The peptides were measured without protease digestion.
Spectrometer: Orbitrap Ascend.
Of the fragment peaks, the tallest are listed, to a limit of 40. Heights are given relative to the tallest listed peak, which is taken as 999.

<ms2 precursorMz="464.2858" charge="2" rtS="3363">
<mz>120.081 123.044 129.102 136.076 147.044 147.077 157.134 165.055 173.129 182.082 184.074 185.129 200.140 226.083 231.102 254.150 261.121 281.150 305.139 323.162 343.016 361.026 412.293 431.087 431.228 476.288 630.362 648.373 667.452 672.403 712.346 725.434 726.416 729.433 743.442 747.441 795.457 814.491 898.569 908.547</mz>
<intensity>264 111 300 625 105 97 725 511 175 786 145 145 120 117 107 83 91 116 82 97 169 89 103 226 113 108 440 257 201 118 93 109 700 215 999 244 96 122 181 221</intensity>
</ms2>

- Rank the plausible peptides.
  ALAKLGINGA
Probability: 99%

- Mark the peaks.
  {"y8": 743.442, "a2": 157.134, "y8-NH3": 726.416, "b7": 667.452, "b2": 185.129, "y7": 672.403, "y5": 431.228, "KLGI internal": 412.293, "y2": 147.077, "y3": 261.121}

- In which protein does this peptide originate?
  Unconventional myosin-XVB (MYO15B, Q96JP2), residues 2184 to 2193.

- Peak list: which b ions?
  b2 and b7.

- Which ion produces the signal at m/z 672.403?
  Peak at m/z 672.403, assigned y7: the last 7 residues (KLGINGA), charge 1+.

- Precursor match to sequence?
  With a calculated m/z of 464.2847, the error comes to +2.3 ppm.